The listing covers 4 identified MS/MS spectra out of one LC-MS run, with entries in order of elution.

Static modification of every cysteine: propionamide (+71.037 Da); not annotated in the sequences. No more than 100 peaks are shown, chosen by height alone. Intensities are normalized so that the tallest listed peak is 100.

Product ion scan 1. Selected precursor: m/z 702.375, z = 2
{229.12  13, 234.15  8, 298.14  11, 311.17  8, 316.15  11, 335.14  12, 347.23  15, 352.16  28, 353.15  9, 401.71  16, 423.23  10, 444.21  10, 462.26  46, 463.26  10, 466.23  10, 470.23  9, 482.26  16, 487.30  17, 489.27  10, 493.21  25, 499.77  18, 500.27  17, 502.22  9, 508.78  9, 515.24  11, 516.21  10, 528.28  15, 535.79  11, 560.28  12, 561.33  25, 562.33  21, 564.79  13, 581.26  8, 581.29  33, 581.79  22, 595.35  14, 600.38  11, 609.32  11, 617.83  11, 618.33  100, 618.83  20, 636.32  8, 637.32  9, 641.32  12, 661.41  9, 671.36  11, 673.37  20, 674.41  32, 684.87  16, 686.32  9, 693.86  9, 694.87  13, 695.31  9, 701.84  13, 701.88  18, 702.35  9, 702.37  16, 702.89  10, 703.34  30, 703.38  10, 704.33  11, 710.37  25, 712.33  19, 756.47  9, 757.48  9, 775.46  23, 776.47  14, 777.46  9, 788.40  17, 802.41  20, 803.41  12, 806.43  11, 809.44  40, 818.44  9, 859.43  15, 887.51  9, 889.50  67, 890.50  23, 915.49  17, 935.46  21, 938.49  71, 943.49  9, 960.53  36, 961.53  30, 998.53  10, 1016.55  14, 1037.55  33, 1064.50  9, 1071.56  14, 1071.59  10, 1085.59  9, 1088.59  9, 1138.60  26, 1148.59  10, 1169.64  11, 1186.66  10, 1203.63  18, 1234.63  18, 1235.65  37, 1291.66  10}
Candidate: LSDQANTLVDLSK
Confidence: firm
Lower-ranked matches: none
Theoretical neutral mass: 1402.7304 Da; Stretches of unproven order: L1-S2, S12-K13
Fragment annotation:
m/z 234.15: y2
m/z 347.23: y3
m/z 462.26: y4
m/z 561.33: y5
m/z 674.41: y6
m/z 775.46: y7
m/z 889.50: y8
m/z 960.53: y9
m/z 1088.59: y10
m/z 1203.63: y11
m/z 316.15: b3
m/z 444.21: b4
m/z 515.24: b5
m/z 1071.56: y10-17
m/z 535.79: y10-18^2
m/z 637.32: y12-17^2
m/z 298.14: b3-18
m/z 712.33: b7-18
m/z 693.86: p-17^2
m/z 463.26: y4+i
m/z 776.47: y7+i
m/z 890.50: y8+i
m/z 961.53: y9+i

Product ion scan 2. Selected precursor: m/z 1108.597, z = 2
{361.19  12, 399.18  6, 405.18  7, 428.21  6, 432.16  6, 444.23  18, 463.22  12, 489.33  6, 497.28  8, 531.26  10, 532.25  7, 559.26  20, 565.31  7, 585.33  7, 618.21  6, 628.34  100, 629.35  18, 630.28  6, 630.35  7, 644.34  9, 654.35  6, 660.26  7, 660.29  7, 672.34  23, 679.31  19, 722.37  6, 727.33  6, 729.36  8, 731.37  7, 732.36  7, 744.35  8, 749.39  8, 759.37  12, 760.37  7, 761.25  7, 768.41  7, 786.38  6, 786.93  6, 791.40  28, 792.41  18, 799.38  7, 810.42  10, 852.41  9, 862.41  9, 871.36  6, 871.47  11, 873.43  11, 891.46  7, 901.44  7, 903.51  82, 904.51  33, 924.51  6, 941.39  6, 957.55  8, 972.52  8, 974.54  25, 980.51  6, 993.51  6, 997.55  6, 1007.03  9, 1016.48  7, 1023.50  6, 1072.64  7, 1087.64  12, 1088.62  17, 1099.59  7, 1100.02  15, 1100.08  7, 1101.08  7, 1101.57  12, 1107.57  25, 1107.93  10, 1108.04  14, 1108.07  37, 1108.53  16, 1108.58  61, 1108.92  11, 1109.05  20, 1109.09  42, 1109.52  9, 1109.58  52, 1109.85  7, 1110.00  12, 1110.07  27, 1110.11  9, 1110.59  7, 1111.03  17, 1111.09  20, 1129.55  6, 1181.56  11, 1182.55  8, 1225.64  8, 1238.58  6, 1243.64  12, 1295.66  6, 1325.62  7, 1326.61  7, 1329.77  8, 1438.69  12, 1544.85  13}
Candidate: LMQADLGGTEILAPLQNIYR
Confidence: firm
Lower-ranked matches: none
Theoretical neutral mass: 2215.1671 Da; Stretches of unproven order: L1-A4, P14-Q16, N17-R20
Fragment annotation:
m/z 565.31: y4
m/z 903.51: y7
m/z 974.54: y8
m/z 1087.64: y9
m/z 1329.77: y11
m/z 1544.85: y14
m/z 444.23: b4
m/z 559.26: b5
m/z 672.34: b6
m/z 729.36: b7
m/z 786.38: b8
m/z 1016.48: b10
m/z 1129.55: b11
m/z 1225.64: b12-17
m/z 1295.66: b13-18
m/z 531.26: a5
m/z 644.34: a6
m/z 1101.57: a11
m/z 1099.59: p-18^2
m/z 904.51: y7+i
m/z 1100.08: p-18^2+i
Further peaks fit a co-eluting peptide: DLYANTVLSGGTTMYPGIADR, charge 2, m/z 1108.04; its peaks: b4 463.22, y6 628.34, y7 791.40, y9 1023.50, y13 1325.62

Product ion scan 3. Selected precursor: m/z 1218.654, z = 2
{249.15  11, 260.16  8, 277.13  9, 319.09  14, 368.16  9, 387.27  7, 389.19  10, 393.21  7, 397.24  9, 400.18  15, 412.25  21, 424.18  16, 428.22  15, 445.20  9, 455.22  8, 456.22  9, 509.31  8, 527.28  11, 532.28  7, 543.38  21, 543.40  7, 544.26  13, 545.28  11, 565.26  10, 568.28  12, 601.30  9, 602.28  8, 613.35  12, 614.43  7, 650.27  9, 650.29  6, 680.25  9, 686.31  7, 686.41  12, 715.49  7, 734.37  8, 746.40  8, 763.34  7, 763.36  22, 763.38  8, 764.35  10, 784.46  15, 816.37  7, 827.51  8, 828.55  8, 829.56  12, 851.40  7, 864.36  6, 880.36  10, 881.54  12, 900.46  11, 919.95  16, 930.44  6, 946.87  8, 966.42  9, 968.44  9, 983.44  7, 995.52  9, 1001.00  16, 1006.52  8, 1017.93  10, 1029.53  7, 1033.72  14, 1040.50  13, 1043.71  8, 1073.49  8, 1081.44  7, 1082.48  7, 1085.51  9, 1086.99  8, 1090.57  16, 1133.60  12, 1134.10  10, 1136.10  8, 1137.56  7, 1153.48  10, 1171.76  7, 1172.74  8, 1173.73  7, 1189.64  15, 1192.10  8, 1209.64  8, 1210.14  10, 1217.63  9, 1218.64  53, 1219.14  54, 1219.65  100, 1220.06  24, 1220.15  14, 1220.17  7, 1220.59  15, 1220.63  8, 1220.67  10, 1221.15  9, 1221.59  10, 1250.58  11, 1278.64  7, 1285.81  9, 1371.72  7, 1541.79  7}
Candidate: AVSGASAGDYSDAIETLLTAIAVIK
Confidence: good
Lower-ranked matches: none
Theoretical neutral mass: 2435.2795 Da; Stretches of unproven order: A1-V2, S3-A7, D9-S11, A13-L17, L18-T19, I21-K25
Fragment annotation:
m/z 543.38: y5
m/z 614.43: y6
m/z 828.55: y8
m/z 1133.60: y23^2
m/z 544.26: b7
m/z 601.30: b8
m/z 966.42: b11
m/z 1081.44: b12
m/z 455.22: b6-18
m/z 1209.64: p-18^2
m/z 1218.64: p^2
m/z 1134.10: y23^2+i
m/z 1210.14: p-18^2+i
m/z 1219.14: p^2+i
m/z 1219.65: p^2+2i
m/z 1220.15: p^2+3i

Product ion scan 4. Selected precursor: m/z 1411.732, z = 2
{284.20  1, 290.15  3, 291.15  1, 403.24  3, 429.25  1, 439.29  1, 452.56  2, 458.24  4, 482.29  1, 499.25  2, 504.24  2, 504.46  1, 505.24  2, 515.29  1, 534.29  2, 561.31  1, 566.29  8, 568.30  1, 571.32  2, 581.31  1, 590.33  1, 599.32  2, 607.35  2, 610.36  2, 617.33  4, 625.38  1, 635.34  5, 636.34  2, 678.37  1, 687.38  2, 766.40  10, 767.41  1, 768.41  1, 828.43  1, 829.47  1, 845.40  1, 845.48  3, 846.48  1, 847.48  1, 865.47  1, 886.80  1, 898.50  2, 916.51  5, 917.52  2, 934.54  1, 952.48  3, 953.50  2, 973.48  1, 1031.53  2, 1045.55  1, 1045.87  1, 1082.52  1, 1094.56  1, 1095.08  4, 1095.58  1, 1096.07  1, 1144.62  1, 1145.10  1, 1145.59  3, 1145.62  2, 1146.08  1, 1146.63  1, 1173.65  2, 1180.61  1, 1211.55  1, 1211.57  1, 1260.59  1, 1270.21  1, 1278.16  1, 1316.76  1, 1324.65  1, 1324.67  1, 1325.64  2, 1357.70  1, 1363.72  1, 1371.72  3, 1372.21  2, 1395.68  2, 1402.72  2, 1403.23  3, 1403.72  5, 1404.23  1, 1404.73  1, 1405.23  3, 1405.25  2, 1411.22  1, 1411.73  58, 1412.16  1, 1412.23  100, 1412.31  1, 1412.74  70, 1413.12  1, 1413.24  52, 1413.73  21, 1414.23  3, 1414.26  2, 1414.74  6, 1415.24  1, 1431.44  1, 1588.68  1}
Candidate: LGLSYTPLAEVGLNALEEWSIYIDR
Confidence: firm
Lower-ranked matches: none
Theoretical neutral mass: 2821.4538 Da; Stretches of unproven order: L1-L3, S4-Y5, P7-L8, G12-E18, S20-I21, D24-R25
Fragment annotation:
m/z 290.15: y2
m/z 403.24: y3
m/z 566.29: y4
m/z 766.40: y6
m/z 952.48: y7
m/z 1094.56: y19^2
m/z 1145.10: y20^2
m/z 284.20: b3
m/z 534.29: b5
m/z 635.34: b6
m/z 845.48: b8
m/z 916.51: b9
m/z 1045.55: b10
m/z 1144.62: b11
m/z 617.33: b6-18
m/z 898.50: b9-18
m/z 1402.72: p-18^2
m/z 1411.73: p^2
m/z 767.41: y6+i
m/z 846.48: b8+i
m/z 847.48: b8+2i
m/z 1145.59: y20^2+i
m/z 1403.23: p-18^2+i
m/z 1412.23: p^2+i
m/z 1412.74: p^2+2i
m/z 1413.24: p^2+3i

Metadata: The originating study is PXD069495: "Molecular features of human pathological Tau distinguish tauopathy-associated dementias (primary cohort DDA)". Biological source: Homo sapiens. Sample conditions: material: cerebral cortex; clinical group: Alzheimer disease; extract: sarkosyl-insoluble fraction. Proteolysis was carried out with trypsin. The peptides were measured on timsTOF Pro.